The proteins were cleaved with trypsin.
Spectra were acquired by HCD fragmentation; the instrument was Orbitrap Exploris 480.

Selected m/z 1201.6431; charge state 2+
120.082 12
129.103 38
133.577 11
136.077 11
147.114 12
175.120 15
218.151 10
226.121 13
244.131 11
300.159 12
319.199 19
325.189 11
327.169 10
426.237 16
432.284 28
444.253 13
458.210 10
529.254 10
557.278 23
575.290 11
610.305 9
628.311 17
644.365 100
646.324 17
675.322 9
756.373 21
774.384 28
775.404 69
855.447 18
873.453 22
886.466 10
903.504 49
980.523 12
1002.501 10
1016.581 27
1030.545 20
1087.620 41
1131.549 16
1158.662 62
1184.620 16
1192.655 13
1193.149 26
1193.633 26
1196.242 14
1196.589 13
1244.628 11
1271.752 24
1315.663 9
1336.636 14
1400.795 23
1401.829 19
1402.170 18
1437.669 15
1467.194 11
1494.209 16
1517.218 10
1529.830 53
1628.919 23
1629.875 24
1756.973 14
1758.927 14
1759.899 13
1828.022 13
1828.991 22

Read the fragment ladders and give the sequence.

In neutral form, the 2+ precursor at m/z 1201.6431 has a mass of 2401.272 Da.

y series (read from the C-terminus; start 19.018, water plus a proton):
y1 147.114: +128.096 = K
y2 218.151: +71.037 = A
y3 319.199: +101.048 = T
y4 432.284: +113.085 = L/I
y6 644.365: +212.081 = a gap that may be D + P (this step gives no order)
y7 775.404: +131.039 = M
y8 903.504: +128.100 = K
y9 1016.581: +113.077 = L/I
y10 1087.620: +71.039 = A
y11 1158.662: +71.042 = A
y12 1271.752: +113.090 = L/I
y13 1400.795: +129.043 = E
y14 1529.830: +129.035 = E
y16 1756.973: +227.143 = a gap that may be A + R, or L/I + N, or Q + V (this step gives no order)
y17 1828.022: +71.049 = A
MH+ minus the last y ion: 574.26 = an unread stretch

The b series goes from the N-terminus, and its starting value is a proton (1.007):
b? 244.131: +243.124 = a gap that may be D + K, or R + S (this step gives no order)
b? 444.253: +200.122 = a gap that may be L/I + S, or T + V (this step gives no order)
b? 575.290: +131.037 = M
b? 646.324: +71.034 = A
b? 774.384: +128.060 = Q
b? 873.453: +99.069 = V
b? 1002.501: +129.048 = E
b? 1131.549: +129.048 = E
b? 1244.628: +113.079 = L/I
b? 1315.663: +71.035 = A
b? 1758.927: +443.264 = an unread stretch

These singly charged ions give only part of the sequence: <243.124><200.122>MAQVEELAALKM<212.081>LTAK. I and L are not distinguished.

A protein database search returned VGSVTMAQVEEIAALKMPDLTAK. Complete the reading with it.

VGS weighs 243.122, for the gap of 243.124.
VT weighs 200.116, for the gap of 200.122.
PD weighs 212.080, for the gap of 212.081.
Whole peptide: calculated 2401.260 Da, measured 2401.272.

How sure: 99%
Ions assigned:
a2	129.103
y1	147.114
y2	218.151
b3-H2O	226.121
b3	244.131
y3	319.199
b4-H2O	325.189
b5-H2O	426.237
y4	432.284
b5	444.253
b6-H2O	557.278
b6	575.290
b7-H2O	628.311
y6	644.365
b7	646.324
b8-H2O	756.373
b8	774.384
y7	775.404
b9-H2O	855.447
b9	873.453
y8-NH3	886.466
y8	903.504
b10	1002.501
y9	1016.581
y19^2	1030.545
y10	1087.620
b11	1131.549
y11	1158.662
parent-H2O^2	1192.655
parent-NH3^2	1193.149
b12	1244.628
y12	1271.752
b13	1315.663
y13	1400.795
y14	1529.830
y15	1628.919
y16	1756.973
b17	1758.927
y17	1828.022